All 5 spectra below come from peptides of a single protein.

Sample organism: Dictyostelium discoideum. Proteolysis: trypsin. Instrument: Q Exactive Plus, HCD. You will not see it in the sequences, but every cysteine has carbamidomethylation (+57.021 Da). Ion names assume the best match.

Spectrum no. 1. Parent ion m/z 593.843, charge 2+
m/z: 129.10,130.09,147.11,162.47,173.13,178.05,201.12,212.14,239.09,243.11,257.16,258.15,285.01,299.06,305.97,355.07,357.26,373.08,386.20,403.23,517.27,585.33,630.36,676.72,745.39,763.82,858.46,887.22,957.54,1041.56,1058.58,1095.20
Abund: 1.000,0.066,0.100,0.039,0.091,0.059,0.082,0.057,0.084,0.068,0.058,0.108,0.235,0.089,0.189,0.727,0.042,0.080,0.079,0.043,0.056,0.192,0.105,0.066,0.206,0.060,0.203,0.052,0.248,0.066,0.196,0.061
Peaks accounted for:
129.10  y1-H2O
130.09  y1-NH3
147.11  y1
212.14  b2-H2O
257.16  y2-H2O
258.15  y2-NH3
386.20  y3-NH3
403.23  y3
517.27  y4
585.33  prec-NH3^2
630.36  y5
745.39  y6
858.46  y7
957.54  y8
1041.56  y9-NH3
1058.58  y9
Plausible peptides: {"KTVIDLNQQK": 0.99}

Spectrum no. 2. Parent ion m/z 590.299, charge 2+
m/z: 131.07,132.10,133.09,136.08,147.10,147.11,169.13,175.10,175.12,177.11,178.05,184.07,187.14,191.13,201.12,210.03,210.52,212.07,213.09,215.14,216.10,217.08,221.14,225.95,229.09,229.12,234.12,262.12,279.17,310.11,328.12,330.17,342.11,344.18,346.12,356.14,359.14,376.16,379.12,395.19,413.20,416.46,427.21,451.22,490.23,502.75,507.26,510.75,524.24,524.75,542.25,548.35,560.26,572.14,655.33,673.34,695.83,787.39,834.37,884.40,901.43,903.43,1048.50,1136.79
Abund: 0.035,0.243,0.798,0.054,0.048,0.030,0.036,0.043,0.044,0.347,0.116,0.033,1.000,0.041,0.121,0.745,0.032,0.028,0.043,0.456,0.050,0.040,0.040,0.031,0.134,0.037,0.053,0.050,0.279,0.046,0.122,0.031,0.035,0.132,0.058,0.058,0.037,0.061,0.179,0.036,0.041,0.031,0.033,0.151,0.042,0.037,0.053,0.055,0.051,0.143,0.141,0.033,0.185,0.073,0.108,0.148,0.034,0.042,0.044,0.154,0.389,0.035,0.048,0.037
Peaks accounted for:
132.10  y1
187.14  a2
215.14  b2
217.08  internal TD
229.09  internal NN
234.12  internal NF-CO
262.12  internal NF
279.17  y2
328.12  internal ETD-H2O
344.18  b3
346.12  internal ETD
376.16  internal NNF
490.23  y4-NH3
507.26  y4
542.25  b5-H2O
560.26  b5
655.33  b6-H2O
673.34  b6
787.39  b7
884.40  b8-NH3
901.43  b8
1048.50  b9
Plausible peptides: {"TLETDINNFL": 0.99}

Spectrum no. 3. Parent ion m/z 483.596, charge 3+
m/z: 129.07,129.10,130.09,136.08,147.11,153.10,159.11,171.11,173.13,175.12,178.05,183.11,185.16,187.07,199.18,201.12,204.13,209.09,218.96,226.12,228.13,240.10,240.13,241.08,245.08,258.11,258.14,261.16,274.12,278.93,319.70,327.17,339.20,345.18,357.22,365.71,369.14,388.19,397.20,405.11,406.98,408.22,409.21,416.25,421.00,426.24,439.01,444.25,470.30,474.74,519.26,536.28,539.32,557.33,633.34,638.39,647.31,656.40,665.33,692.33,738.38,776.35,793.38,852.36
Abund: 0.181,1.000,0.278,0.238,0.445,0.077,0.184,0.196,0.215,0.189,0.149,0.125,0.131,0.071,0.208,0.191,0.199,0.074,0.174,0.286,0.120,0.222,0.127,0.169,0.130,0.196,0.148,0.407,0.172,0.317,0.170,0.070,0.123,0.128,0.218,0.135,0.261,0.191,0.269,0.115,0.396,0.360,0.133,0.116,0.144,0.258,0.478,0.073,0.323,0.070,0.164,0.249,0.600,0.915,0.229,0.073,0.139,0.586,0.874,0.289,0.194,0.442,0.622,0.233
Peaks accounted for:
129.10  y1-H2O
130.09  y1-NH3
147.11  y1
173.13  internal IS-CO
183.11  internal IS-H2O
201.12  internal IS
228.13  internal VQ
240.10  internal QE-H2O
240.13  b2-H2O
258.11  internal QE
258.14  b2
261.16  y2
319.70  b6-H2O^2
339.20  b3-H2O
357.22  b3
388.19  y6-H2O^2
397.20  y6^2
408.22  y3
470.30  b4
519.26  y4-NH3
536.28  y4
539.32  b5-H2O
557.33  b5
638.39  b6-H2O
647.31  y5-H2O
656.40  b6
665.33  y5
776.35  y6-NH3
793.38  y6
Plausible peptides: {"KEVISVQEQFNK": 0.99}

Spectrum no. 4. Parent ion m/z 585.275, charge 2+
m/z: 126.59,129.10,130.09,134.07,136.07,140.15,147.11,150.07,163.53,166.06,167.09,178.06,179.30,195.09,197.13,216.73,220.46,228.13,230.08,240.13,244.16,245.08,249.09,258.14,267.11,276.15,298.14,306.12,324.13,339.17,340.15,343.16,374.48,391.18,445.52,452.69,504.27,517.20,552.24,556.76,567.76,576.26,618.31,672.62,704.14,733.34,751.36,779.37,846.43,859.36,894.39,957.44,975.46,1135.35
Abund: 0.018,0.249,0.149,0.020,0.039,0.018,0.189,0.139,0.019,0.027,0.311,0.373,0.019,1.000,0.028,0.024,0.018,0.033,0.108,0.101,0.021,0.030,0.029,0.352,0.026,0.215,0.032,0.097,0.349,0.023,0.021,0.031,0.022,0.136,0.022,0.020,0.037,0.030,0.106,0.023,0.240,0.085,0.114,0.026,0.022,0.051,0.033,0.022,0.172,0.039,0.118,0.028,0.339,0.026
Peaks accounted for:
129.10  y1-H2O
130.09  y1-NH3
147.11  y1
167.09  a2
195.09  b2
228.13  internal NL
230.08  internal DN
245.08  internal DE
258.14  y2-H2O
267.11  internal HE
276.15  y2
306.12  b3-H2O
324.13  b3
343.16  internal LDN
391.18  y3
504.27  y4
552.24  b5
556.76  y9^2
576.26  prec-H2O^2
618.31  y5
733.34  y6
779.37  b7
846.43  y7
894.39  b8
957.44  y8-H2O
975.46  y8
Plausible peptides: {"GHELDNLDEK": 0.99}

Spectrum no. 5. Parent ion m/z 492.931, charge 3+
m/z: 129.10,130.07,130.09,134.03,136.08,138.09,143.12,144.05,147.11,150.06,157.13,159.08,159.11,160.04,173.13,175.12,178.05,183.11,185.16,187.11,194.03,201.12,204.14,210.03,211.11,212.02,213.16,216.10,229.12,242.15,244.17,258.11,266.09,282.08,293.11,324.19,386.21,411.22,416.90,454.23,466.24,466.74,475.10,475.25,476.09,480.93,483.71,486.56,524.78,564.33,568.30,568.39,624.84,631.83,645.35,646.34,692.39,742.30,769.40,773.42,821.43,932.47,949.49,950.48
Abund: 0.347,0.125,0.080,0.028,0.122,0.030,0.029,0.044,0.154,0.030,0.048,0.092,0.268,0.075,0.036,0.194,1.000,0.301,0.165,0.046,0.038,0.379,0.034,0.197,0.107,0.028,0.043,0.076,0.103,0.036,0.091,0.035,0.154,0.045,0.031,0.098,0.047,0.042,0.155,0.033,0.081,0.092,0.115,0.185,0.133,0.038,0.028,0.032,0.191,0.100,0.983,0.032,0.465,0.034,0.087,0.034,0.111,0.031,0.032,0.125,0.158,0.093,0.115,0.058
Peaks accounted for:
159.11  internal SV-CO
175.12  y1
185.16  internal VI-CO
187.11  internal SV
201.12  a2
211.11  b2-H2O
213.16  internal VI
229.12  b2
258.11  internal QE
324.19  b3-H2O
411.22  y6^2
416.90  y10^3
466.24  y7-H2O^2
466.74  y7-NH3^2
475.25  y7^2
524.78  y8^2
564.33  y4
568.30  y9^2
624.84  y10^2
692.39  y5
821.43  y6
932.47  y7-NH3
949.49  y7
Plausible peptides: {"EVISVQEQFNKR": 0.99}

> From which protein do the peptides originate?
B box-type domain-containing protein (DDB_G0283255, Q54RD1).

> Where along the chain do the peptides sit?
KTVIDLNQQK (337-346), GHELDNLDEK (409-418), KEVISVQEQFNK (469-480), EVISVQEQFNKR (470-481), TLETDINNFL (561-570).

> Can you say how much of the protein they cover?
Out of 570 residues, 43; that is 8%.